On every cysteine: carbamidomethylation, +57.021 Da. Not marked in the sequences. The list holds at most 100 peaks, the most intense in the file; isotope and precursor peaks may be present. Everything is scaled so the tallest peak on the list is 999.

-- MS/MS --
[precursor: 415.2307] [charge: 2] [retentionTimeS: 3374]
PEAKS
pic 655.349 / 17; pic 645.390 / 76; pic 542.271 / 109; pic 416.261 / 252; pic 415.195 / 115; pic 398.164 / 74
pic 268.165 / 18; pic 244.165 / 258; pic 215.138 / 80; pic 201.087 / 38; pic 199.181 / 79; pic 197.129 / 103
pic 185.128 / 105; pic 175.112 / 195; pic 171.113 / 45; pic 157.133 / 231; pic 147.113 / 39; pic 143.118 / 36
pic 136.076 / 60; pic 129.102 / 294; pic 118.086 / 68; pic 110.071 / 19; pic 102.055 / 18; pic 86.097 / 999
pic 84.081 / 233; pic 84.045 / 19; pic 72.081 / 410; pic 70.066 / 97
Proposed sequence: QRQELGV
Match confidence: highly likely
Other candidates: none found
Chemical formula: C34H60N12O12
Backbone bonds with an ion: 3 of 6
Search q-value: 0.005
Neutral mass: 828.447 Da
Residues the ladder does not order: Q1-E4
Explained peaks: 72.081 (imm(V)); 84.045 (imm(E-H2O)); 86.097 (imm(L/I)); 102.055 (imm(E)); 118.086 (y1); 143.118 (internal LG-CO); 171.113 (internal LG); 542.271 (b4); 655.349 (b5)

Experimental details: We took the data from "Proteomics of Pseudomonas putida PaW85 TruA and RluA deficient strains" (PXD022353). Origin (species): Pseudomonas putida KT2440. Recorded for this sample: strain: PaW85 (KT2440 isogenic); material: whole cells; genotype: truA deletion; medium: M9 glucose + casamino acids; time: mid-log phase. Protease: trypsin. MS instrument: LTQ Orbitrap XL.